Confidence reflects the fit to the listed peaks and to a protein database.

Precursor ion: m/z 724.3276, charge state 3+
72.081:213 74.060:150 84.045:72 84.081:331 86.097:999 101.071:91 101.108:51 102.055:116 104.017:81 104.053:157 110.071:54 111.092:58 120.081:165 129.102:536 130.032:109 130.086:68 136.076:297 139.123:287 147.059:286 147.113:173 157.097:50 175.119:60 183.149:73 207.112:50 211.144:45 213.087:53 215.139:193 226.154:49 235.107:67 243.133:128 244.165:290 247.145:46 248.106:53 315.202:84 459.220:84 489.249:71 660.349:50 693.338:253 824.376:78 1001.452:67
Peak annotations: y1++ = 74.060, Imm-E-H2O = 84.045, Imm-K-NH3 = 84.081, Imm-L/I = 86.097, Imm-K = 101.108, Imm-E = 102.055, Imm-M = 104.053, Imm-F = 120.081, y1-H2O+ = 129.102, y1-NH3+ = 130.086, y1+ = 147.113, int(PD) = 213.087, a2+ = 215.139, y2-H2O+ = 226.154, b2+ = 243.133, y2+ = 244.165, y3+ = 315.202, y4+ = 489.249, b5+ = 660.349, y6+ = 693.338, y7+ = 824.376
Call: IENRFPDEATC(pam)MGFC(pam)APK (0.99)
Modified residues: propionamide on C11 and propionamide on C15; Formula: C93H143N25O29S3; Error: -1.7 ppm; Cleavages seen: 8 of 17; Organism: Homo sapiens; Residues the ladder does not order: I1-E2, N3-F5, P6-C11, G13-F14

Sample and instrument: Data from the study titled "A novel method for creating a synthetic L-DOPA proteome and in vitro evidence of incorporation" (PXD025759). Sample source (organism): Homo sapiens. Sample details: strain: SH-SY5Y; material: cell lysate tryptic digest (pooled, untreated cells); treatment: none (unconverted control digest); dose: none. The protease used was trypsin. Spectra were acquired on Q Exactive.